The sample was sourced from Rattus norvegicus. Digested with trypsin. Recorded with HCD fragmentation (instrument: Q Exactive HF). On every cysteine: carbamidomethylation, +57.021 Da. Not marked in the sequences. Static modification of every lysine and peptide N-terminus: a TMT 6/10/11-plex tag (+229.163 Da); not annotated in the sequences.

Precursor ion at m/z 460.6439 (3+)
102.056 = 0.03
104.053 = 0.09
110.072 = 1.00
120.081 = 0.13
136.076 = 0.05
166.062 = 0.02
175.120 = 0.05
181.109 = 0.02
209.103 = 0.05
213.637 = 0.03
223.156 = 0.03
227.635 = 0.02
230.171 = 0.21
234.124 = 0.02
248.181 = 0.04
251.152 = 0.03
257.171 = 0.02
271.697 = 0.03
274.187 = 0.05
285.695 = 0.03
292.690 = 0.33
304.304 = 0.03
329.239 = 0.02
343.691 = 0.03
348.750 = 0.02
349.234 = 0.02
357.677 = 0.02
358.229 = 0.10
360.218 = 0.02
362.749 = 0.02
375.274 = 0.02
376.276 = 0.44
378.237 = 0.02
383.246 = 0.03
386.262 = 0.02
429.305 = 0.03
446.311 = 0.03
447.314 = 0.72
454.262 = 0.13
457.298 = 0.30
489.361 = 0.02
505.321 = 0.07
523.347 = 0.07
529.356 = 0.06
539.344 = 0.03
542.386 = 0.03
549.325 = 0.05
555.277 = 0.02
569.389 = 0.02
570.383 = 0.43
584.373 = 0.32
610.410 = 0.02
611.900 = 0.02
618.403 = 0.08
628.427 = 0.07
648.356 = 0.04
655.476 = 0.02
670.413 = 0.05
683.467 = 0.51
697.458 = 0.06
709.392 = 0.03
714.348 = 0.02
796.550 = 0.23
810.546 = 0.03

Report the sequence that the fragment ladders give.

Precursor at m/z 460.6439 and 3+, hence neutral mass 1378.910 Da.

y fragments, read from the C-terminus, starting with one water and one proton (19.018):
y1 376.276: +357.258 = K(+229.16)
y2 447.314: +71.038 = A
y3 584.373: +137.059 = H
y4 697.458: +113.085 = L/I
y5 810.546: +113.088 = L/I
Subtracting the last y ion from MH+: 569.37 = an open gap

b ions read from the N-terminal end; the starting point is a proton (1.007):
b1 358.229: +357.222 = Q with the terminal +229.16
b2 457.298: +99.069 = V
b3 570.383: +113.085 = L/I
b4 683.467: +113.084 = L/I
b5 796.550: +113.083 = L/I
MH+ - H2O - last b ion: 565.36 = an open gap

Spectrum assigned to QVILLHAK (calc. 1378.907 Da). The mass differences alone cannot distinguish L from I.

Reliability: 99%
What each peak is: 110.072 (immonium H), 181.109 (int. HA-CO), 209.103 (int. HA), 223.156 (int. LH-CO), 230.171 (whole tag), 251.152 (int. LH), 292.690 (y3++), 349.234 (y4++), 358.229 (b1), 376.276 (y1), 429.305 (a2), 447.314 (y2), 457.298 (b2), 542.386 (a3), 570.383 (b3), 584.373 (y3), 655.476 (a4), 683.467 (b4), 697.458 (y4), 796.550 (b5), 810.546 (y5)